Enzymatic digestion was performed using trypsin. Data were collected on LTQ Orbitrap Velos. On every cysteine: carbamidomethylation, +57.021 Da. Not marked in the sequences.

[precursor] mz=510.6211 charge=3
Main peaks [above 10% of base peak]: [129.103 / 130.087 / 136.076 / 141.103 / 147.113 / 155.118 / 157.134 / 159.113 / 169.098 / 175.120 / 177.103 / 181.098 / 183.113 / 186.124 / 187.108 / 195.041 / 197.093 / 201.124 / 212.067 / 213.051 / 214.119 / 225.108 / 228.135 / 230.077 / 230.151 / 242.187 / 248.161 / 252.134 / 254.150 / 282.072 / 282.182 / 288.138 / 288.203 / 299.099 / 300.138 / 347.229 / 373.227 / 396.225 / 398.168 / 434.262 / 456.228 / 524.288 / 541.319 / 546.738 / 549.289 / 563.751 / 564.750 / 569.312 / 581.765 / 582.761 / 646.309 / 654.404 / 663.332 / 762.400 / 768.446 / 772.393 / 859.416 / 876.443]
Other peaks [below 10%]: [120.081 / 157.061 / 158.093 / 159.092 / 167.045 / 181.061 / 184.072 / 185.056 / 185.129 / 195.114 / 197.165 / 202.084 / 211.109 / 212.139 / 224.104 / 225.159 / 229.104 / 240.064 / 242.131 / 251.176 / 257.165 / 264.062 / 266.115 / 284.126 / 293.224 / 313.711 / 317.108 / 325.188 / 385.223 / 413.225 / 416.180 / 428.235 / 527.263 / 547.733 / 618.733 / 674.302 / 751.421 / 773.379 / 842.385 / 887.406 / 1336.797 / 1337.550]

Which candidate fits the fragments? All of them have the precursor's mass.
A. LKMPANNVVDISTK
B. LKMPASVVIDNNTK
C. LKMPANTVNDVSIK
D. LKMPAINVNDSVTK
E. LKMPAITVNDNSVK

LKMPAINVNDSVTK, choice D. Matched b and y fragment ions: 5 for A, 5 for B, 6 for C, 13 for D and 6 for E.

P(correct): 0.99
Peaks accounted for: y1-H2O 129.103, y1-NH3 130.087, y1 147.113, b2-NH3 225.159, y2-H2O 230.151, b2 242.187, y2 248.161, int(PAI) 282.182, int(NDS-H2O) 299.099, int(MPA) 300.138, int(NDS) 317.108, y3 347.229, b3 373.227, int(PAIN) 396.225, int(MPAI) 413.225, int(VNDS) 416.180, int(KMPA) 428.235, y4 434.262, b5-NH3 524.288, b5 541.319, y5 549.289, y6-NH3 646.309, b6 654.404, y6 663.332, b7-NH3 751.421, y7 762.400, b7 768.446, y8-NH3 859.416, y8 876.443